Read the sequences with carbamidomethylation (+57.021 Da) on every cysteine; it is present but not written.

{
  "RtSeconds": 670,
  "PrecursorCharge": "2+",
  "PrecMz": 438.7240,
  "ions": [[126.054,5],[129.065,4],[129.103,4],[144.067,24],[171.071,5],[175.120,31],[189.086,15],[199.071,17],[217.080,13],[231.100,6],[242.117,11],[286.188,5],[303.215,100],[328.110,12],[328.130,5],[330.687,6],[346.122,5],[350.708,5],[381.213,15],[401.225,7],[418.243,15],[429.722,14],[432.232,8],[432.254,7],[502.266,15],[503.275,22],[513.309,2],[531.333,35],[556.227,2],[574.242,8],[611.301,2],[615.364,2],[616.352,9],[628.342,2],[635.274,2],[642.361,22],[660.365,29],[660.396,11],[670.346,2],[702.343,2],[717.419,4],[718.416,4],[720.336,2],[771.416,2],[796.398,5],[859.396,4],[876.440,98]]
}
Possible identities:
1. DTEIDKR	99%
Mods: none
Elemental formula: C35H61N11O15
Intensity explained: 73%
Bond coverage: 6 of 6
Cleavage: one end was not made by the enzyme
Annotation:
- 175.120: y1
- 303.215: y2
- 418.243: y3
- 531.333: y4
- 660.365: y5
- 330.687: y5 2+
- 381.213: y6 2+
- 217.080: b2
- 346.122: b3
- 574.242: b5
- 702.343: b6
- 286.188: y2-NH3
- 401.225: y3-NH3
- 513.309: y4-H2O
- 642.361: y5-H2O
- 199.071: b2-H2O
- 328.110: b3-H2O
- 556.227: b5-H2O
- 189.086: a2
- 429.722: precursor-H2O 2+
- 876.440: precursor
- 231.100: internal-TE

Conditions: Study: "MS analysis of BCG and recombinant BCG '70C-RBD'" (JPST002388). The proteins had been digested by trypsin. Measurements were performed with TripleTOF 5600 as the instrument.